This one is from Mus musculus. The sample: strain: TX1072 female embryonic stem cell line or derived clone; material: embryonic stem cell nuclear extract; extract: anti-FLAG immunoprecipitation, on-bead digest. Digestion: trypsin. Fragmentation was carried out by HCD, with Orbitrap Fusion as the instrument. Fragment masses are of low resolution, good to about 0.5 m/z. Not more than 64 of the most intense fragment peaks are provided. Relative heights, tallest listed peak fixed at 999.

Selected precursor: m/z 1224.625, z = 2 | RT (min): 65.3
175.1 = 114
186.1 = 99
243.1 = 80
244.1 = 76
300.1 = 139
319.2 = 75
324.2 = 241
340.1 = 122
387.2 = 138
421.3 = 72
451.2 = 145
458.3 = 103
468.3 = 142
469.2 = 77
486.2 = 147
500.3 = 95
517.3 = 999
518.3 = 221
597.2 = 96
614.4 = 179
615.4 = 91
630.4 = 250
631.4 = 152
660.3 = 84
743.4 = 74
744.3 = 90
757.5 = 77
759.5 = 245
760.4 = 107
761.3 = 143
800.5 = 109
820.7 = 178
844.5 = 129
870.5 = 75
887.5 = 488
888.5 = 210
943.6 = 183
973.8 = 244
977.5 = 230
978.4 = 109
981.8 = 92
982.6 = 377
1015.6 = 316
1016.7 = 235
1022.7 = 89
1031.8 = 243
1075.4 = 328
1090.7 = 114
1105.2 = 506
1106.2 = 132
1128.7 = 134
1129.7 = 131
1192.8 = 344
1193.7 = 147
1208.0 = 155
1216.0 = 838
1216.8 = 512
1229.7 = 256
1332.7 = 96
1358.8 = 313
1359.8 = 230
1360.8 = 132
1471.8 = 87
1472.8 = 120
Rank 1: GGGQSVQFTDIETLKQELPTGSR
Match confidence: confident
Other candidates: nothing close
Mods: none
Chemical formula: C104H170N30O38
Calculated mass: 2447.2292 Da
Share of listed intensity explained: 62%
Source protein: Kinesin-like protein KIF23 (Kif23, E9Q5G3)
Position in protein: 878-900
Taxon: Mus musculus
Residues the ladder does not order: G1-Q4, T9-D10, P19-T20, G21-S22
Annotated peaks: 175.1 y1 | 300.1 b4 | 319.2 y3 | 387.2 b5 | 458.3 a6 | 468.3 b6-H2O | 486.2 b6 | 500.3 y5-NH3 | 517.3 y5 | 518.3 y5 isotope | 597.2 b7-NH3 | 614.4 b7 | 630.4 y6 | 743.4 b8-H2O | 744.3 b8-NH3 | 759.5 y7 | 760.4 y7 isotope | 761.3 b8 | 844.5 y15++ or b9-H2O | 870.5 y8-NH3 | 887.5 y8 | 888.5 y8 isotope | 977.5 b10 | 978.4 b10 isotope | 1015.6 y9 | 1016.7 y9 isotope | 1022.7 y18-H2O++ | 1031.8 y18++ | 1075.4 y19++ | 1090.7 b11 | 1128.7 y10 | 1216.0 prec-H2O++ | 1229.7 y11 | 1358.8 y12 | 1359.8 y12 isotope | 1471.8 y13